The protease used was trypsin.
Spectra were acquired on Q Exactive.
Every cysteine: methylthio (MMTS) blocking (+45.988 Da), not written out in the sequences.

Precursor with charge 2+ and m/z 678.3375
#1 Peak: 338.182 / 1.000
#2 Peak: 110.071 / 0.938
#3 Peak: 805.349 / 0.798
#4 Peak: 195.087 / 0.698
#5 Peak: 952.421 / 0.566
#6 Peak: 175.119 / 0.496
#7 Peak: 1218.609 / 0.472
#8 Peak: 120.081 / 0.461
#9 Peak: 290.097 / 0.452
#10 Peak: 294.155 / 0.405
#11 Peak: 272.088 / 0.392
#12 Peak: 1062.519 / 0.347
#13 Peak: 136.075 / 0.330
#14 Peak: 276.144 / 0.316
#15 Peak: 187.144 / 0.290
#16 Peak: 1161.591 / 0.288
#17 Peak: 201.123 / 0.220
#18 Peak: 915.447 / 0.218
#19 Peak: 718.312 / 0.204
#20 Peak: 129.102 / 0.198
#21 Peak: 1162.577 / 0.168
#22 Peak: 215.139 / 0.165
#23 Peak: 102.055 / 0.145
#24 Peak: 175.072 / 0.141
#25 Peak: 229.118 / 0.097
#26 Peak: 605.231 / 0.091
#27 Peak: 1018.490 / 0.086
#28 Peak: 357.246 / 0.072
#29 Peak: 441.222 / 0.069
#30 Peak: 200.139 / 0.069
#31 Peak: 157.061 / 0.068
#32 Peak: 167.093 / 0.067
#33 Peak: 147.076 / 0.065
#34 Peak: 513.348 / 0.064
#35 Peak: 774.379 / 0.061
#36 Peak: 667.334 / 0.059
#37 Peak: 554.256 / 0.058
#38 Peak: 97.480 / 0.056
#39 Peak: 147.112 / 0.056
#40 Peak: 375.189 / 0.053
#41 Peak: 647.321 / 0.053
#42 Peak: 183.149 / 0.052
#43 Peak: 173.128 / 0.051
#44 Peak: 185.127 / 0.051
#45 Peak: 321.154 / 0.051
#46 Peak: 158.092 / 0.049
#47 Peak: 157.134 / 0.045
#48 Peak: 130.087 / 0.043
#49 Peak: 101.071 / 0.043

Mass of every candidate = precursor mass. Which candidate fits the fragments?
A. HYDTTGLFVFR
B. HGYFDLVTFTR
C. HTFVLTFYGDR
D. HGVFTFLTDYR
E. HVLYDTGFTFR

Answer: D

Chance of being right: 0.99
Ion assignments: immonium H = 110.07, immonium F = 120.08, immonium Y = 136.08, y1-NH3 = 158.09, a2 = 167.09, y1 = 175.12, LT-CO internal = 187.14, b2 = 195.09, LT internal = 215.14, b3-H2O = 276.14, b3 = 294.16, y2-NH3 = 321.15, y2 = 338.18, b4 = 441.22, y4 = 554.26, y5 = 667.33, y7 = 915.45, b9 = 1018.49, y8 = 1062.52, y9 = 1161.59, y10 = 1218.61